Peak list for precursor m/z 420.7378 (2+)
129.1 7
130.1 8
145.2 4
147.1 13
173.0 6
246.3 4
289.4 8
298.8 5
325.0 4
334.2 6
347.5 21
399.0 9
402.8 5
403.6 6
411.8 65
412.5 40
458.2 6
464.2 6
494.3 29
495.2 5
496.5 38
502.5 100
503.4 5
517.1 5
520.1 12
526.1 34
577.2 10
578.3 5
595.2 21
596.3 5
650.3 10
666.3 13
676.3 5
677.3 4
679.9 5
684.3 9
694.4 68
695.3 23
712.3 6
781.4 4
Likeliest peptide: RHAETVK (very strong, 99%)
PTMs: none
Theoretical neutral mass: 839.4613 Da
Matched intensity: 44%
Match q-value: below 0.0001
Order taken from the database: H2-E4
Identified fragments:
147.1: y1 +K
246.3: y2 +V
684.3: y6
494.3: b4
595.2: b5 +T
694.4: b6 +V
130.1: y1-NH3
458.2: y4-H2O
577.2: b5-H2O
676.3: b6-H2O
666.3: y6-H2O or a6
411.8: prec-H2O²⁺
495.2: b4 M+1
596.3: b5 M+1
695.3: b6 M+1

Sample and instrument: Origin (species): Bemisia tabaci. The sample: material: whole adult insects; medium: cotton seedlings. The digesting enzyme was trypsin. The mass spectrometer was LTQ Orbitrap Velos. Expect fragment mass errors of up to 0.5 m/z.